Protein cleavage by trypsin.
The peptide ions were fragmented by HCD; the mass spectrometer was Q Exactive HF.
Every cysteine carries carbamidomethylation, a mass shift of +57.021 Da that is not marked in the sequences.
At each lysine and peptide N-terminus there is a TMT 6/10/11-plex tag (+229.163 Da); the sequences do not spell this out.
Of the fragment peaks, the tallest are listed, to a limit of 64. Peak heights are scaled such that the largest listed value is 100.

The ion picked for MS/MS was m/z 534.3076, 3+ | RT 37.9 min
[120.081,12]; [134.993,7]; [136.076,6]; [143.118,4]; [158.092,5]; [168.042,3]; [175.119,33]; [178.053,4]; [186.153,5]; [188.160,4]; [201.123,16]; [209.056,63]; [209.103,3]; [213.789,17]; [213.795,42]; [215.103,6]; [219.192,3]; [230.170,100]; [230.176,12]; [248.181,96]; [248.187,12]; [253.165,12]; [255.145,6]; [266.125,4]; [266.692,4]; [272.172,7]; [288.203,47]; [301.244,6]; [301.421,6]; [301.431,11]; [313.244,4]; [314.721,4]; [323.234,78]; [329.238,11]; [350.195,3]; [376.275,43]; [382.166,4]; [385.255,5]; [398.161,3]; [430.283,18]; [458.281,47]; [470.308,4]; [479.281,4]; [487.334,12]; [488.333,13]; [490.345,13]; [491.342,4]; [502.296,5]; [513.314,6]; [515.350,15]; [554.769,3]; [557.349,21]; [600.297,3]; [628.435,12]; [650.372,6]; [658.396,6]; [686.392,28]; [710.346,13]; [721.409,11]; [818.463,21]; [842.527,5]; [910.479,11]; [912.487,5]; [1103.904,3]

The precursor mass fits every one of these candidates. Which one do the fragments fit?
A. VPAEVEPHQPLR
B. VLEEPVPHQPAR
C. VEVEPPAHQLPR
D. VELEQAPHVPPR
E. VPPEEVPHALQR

Select C (VEVEPPAHQLPR). Tally of matched b and y ions: 6 for A, 2 for B, 11 for C, 4 for D and 3 for E.

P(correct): 0.99
Assigned peaks: {"y1": 175.119, "y2": 272.172, "y3": 385.255, "y4": 513.314, "y5": 650.372, "y6": 721.409, "y7": 818.463, "b1": 329.238, "b2": 458.281, "b3": 557.349, "b4": 686.392, "y1-NH3": 158.092, "y2-NH3": 255.145, "a1": 301.244, "a2": 430.283, "a4": 658.396, "intact tag": 230.170}